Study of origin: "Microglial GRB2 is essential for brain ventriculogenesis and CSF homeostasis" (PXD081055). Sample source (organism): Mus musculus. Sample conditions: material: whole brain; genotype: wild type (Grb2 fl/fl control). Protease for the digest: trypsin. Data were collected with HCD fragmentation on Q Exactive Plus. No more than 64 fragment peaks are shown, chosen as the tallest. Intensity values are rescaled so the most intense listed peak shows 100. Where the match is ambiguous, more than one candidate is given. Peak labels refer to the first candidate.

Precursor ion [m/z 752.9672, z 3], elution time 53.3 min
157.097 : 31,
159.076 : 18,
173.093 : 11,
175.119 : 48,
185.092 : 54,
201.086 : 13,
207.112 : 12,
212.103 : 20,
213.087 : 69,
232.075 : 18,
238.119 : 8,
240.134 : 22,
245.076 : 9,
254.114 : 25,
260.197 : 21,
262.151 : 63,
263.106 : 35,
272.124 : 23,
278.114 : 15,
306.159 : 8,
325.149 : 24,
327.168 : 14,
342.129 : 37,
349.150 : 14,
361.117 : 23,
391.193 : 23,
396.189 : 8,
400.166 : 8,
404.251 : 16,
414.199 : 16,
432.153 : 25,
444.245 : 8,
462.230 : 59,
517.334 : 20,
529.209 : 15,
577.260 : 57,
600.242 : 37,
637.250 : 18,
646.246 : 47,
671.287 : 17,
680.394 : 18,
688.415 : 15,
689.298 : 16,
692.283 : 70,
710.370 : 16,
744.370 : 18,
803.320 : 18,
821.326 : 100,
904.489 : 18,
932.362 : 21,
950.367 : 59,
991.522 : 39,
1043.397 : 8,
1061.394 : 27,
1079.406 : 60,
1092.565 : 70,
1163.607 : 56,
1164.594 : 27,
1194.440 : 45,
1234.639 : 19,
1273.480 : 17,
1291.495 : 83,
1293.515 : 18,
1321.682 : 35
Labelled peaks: {"y1 +R": 175.119, "y2 +S": 262.151, "y3 +E": 391.193, "y4 +A": 462.230, "y5 +D": 577.260, "y6 +D": 692.283, "y7 +E": 821.326, "y8 +E": 950.367, "y9 +E": 1079.406, "y10 +D": 1194.440, "y11 +P": 1291.495, "y11^2": 646.246, "b2 +AS": 159.076, "b7": 689.298, "y7-H2O": 803.320, "y8-H2O": 932.362, "y9-H2O": 1061.394, "y11-H2O": 1273.480, "y11-H2O^2": 637.250, "b3-H2O": 240.134, "b4-H2O": 400.166, "b6-H2O": 600.242, "b7-H2O": 671.287, "internal AE-CO": 173.093, "internal PD-CO": 185.092, "internal AE": 201.086, "internal NP": 212.103, "internal PD": 213.087, "internal C[+57.0215]A": 232.075, "internal DE": 245.076, "internal AEA-H2O": 254.114, "internal AEA": 272.124, "internal YN": 278.114, "internal PDE": 342.129, "internal AYN": 349.150, "internal C[+57.0215]AE": 361.117, "internal C[+57.0215]AEA": 432.153}
Hits: {"ASVC[+57.0215]AEAYNPDEEEDDAESR": "very strong, 99%"}
Modifications: carbamidomethylation on C4
Molecular formula: C89H133N25O42S
Calculated monoisotopic mass: 2255.8761 Da
Share of listed intensity explained: 68%
Precursor neutral mass: 2255.880 Da
Residues whose order the peaks leave open: A1-S2, V3-A7, Y8-N9